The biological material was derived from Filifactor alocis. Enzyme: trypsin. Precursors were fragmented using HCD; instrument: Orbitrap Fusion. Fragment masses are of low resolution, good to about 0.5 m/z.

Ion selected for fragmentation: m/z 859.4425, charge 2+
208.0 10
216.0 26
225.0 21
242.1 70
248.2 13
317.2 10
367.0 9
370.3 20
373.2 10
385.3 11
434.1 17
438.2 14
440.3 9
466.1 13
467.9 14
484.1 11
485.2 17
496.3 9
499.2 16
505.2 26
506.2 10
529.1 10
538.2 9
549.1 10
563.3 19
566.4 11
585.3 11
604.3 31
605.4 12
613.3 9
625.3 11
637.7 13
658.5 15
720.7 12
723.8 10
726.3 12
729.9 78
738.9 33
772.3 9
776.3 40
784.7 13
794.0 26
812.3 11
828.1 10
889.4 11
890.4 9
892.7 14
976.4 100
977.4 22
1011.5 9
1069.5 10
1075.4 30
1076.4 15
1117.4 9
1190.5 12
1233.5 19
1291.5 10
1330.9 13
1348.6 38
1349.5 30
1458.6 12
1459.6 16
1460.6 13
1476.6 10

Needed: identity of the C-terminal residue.
That is lysine (K).

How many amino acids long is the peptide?
16 amino acid residues.

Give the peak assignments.
  248.2 y2 +TK
  434.1 y3 +W
  505.2 y4 +A
  604.3 y5 +V
  776.3 y7 +GD
  889.4 y8 +L
  976.4 y9 +S
  1075.4 y10 +V
  538.2 y10++
  1233.5 y12 +GT
  1348.6 y13 +D
  1476.6 y14 +Q
  738.9 y14++
  242.1 b2 +LQ
  370.3 b3 +Q
  485.2 b4 +D
  1458.6 y14-H2O
  1459.6 y14-NH3
  729.9 y14-H2O++
  225.0 b2-NH3
  625.3 b6-H2O
  812.3 b8-NH3
  506.2 y4 13C
  605.4 y5 13C
  977.4 y9 13C
  1076.4 y10 13C
  1349.5 y13 13C
  1460.6 y14-NH3 13C

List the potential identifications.
1) LQQDGTVSLGDVAWTK (secure)

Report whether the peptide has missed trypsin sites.
The peptide contains none.

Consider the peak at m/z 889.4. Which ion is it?
m/z: 889.4 | Ion: y8 | Description: the last 8 residues (LGDVAWTK), charge 1+

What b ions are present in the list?
b2, b3 and b4.

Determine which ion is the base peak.
Ion y9 is the peak at m/z 976.4: the last 9 residues (SLGDVAWTK), charge 1+.